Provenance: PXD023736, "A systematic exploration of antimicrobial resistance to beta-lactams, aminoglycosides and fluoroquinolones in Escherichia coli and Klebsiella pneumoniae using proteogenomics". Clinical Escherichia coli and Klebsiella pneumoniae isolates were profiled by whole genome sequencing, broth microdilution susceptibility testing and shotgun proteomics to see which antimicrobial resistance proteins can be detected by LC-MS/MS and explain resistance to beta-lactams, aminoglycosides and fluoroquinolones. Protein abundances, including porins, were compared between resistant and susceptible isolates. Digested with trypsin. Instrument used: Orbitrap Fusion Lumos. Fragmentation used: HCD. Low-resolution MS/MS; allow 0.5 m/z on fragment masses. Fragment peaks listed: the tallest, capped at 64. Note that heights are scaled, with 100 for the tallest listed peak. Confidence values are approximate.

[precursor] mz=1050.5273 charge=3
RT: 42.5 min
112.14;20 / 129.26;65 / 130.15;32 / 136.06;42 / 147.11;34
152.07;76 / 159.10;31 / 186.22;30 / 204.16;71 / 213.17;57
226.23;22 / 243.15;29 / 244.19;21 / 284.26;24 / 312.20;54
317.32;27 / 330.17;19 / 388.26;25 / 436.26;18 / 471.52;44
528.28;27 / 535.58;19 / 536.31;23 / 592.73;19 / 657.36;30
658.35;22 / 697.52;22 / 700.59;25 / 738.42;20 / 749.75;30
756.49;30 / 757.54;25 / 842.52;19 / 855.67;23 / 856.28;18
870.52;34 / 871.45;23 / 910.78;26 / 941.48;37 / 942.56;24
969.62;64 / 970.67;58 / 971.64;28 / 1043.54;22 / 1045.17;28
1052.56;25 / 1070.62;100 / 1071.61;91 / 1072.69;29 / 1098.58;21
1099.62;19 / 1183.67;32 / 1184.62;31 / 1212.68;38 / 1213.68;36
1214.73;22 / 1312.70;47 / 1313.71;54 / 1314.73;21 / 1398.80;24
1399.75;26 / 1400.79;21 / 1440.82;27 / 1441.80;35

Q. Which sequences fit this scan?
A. ERLEEVNAELEQPDVWNEPERAQALGK [99%]

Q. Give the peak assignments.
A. y1+ 147.11, imm. W 159.10, y2-H2O+ 186.22, y2+ 204.16, y3+ 317.32, y4+ 388.26, b8++ 471.52, b4+ 528.28, b5+ 657.36, b6-H2O+ 738.42, y13++ 749.75, b6+ 756.49, a7+ 842.52, y15++ 855.67, b7+ 870.52, b7+ isotope 871.45, b8+ 941.48, b8+ isotope 942.56, y9+ 969.62, b9-H2O+ 1052.56, b9+ 1070.62, y10+ 1098.58, b10+ 1183.67, y11+ 1212.68, y11+ isotope 1213.68, b11+ 1312.70, y12+ 1398.80, y12+ isotope 1399.75, b12+ 1440.82